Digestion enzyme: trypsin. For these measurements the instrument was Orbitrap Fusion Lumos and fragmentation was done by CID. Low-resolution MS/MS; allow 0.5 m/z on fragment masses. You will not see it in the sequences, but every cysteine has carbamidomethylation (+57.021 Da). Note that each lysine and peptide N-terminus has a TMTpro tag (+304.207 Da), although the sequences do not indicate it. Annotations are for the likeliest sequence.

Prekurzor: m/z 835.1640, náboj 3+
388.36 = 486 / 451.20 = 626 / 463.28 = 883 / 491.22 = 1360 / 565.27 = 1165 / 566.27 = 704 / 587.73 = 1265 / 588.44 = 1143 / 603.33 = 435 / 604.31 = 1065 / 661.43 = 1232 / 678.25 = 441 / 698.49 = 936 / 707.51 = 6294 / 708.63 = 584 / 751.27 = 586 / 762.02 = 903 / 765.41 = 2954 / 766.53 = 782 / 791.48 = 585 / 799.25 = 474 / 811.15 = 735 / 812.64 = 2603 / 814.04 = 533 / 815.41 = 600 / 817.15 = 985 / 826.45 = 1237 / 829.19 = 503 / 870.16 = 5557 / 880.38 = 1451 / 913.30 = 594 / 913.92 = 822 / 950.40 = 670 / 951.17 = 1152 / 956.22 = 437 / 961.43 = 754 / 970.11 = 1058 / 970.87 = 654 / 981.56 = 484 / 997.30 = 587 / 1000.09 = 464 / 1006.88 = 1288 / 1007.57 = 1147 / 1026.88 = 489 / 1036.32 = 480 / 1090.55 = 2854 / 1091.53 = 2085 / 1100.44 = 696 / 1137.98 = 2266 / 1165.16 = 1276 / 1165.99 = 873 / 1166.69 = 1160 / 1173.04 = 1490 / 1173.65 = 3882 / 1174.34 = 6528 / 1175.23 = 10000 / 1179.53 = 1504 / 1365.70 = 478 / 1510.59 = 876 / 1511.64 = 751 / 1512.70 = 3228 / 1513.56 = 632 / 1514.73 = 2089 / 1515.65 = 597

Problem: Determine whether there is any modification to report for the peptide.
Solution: No.

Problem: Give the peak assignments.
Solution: y1 +K 451.20 | y2 +N 565.27 | y3 +I 678.25 | y4 +S 765.41 | y7 +PLD 1090.55 | y8 2+ +K 762.02 | y11 2+ +FET 950.40 | y12 2+ +L 1006.88 | b1 +W 491.22 | b2 +L 604.31 | b3 +F 751.27 | b5 +ET 981.56 | b6 2+ +K 707.51 | b9 2+ +PLD 870.16 | b10 2+ +S 913.92 | b11 2+ +I 970.11 | b12 2+ +N 1026.88 | y3-NH3 661.43 | b6-H2O 2+ 698.49 | a1 463.28 | y9 2+ or b8 2+ 812.64 | y5 or b4 880.38 | prec-H2O 3+ 829.19 | y4 M+1 766.53 | y7 M+1 1091.53

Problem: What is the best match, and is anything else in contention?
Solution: WLFETKPLDSINK 99%